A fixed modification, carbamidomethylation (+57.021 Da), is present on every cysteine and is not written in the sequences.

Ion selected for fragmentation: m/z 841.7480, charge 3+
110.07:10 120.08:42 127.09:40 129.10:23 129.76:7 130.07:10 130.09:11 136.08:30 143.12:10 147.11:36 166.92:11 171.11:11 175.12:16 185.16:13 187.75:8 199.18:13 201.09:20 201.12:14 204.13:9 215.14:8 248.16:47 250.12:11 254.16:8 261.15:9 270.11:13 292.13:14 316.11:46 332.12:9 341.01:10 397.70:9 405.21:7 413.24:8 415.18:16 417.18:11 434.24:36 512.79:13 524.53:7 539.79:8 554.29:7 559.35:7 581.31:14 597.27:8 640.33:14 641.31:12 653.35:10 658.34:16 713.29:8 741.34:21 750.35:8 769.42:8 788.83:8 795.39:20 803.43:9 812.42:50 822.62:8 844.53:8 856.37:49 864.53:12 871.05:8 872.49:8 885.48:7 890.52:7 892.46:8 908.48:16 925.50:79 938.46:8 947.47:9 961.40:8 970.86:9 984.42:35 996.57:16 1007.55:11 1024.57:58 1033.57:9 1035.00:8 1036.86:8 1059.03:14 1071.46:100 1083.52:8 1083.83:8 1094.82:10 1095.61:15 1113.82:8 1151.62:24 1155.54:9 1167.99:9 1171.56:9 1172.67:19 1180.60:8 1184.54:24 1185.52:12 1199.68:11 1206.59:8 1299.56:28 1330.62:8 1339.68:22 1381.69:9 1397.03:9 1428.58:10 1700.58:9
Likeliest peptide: RPNWSK(+43.01)LVAEDLSQDCFWTK
Probability: 0.90
PTMs: carbamylation on K6; Molecular formula: C112H167N31O34S; Monoisotopic mass: 2522.2012 Da; Precursor mass error: +8.3 ppm; Matched intensity: 57%; Bonds covered: 17 of 19; Neutral mass: 2522.222 Da; Stretches of unproven order: R1-P2, N3-W4
Interpreted peaks: Imm-F (120.08), y1-H2O (129.10), y1-NH3 (130.09), VA-CO internal (143.12), y1 (147.11), VA internal (171.11), AE internal (201.09), LS internal (201.12), y2 (248.16), b2 (254.16), AED internal (316.11), b6-H2O++ (397.70), LVAE internal (413.24), VAED internal (415.18), y3 (434.24), b8++ (512.79), b9-NH3++ (539.79), b4 (554.29), y4 (581.31), b5 (641.31), y5 (741.34), b6-NH3 (795.39), b6 (812.42), y6 (856.37), b7-NH3 (908.48), b7 (925.50), y7 (984.42), b8-NH3 (1007.55), b8 (1024.57), y8 (1071.46), b9 (1095.61), y9 (1184.54), y10 (1299.56), b11 (1339.68)

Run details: The sample was obtained from Homo sapiens. Experimental condition: clinical group: histologically normal; time: adult; material: CD4+ T cells; extract: SDS-PAGE gel protein fractionation; method: gel fractionation, LTQ Orbitrap Velos; fraction: 36. The digestion used trypsin. Fragmentation was done with HCD.